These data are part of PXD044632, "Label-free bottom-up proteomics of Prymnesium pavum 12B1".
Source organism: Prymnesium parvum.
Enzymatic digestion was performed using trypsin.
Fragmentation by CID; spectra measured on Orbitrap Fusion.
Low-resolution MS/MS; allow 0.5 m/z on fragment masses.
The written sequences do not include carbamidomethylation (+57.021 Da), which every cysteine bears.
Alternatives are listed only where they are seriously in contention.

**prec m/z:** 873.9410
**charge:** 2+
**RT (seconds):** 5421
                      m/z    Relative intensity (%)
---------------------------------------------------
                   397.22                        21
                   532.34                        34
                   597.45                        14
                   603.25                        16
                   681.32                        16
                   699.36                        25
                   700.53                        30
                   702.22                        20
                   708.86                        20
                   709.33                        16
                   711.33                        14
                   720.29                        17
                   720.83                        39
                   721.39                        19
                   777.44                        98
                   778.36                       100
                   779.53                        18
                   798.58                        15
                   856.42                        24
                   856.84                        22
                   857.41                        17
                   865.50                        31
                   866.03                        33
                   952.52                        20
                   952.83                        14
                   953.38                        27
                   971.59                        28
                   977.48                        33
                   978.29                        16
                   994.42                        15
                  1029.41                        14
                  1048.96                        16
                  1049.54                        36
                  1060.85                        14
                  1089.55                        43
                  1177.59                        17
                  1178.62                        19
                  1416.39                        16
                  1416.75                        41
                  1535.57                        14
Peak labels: 532.34 = y5, 720.29 = y7, 777.44 = y8, 977.48 = y10, 1177.59 = y12, 711.33 = y14(2+), 699.36 = b6, 681.32 = b6-H2O, 952.52 = b9-H2O, 978.29 = y10+i
First choice: VINGWEATVGGMTVGQK (90%)
Molecular formula: C76H123N21O24S
Matched intensity: 28%
Backbone bonds with an ion: 7 of 16
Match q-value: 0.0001
Protein: peptidylprolyl isomerase (AB1Y20_008187, A0AB34ITH6)
Position in protein: 157-173
Precursor neutral mass: 1745.867 Da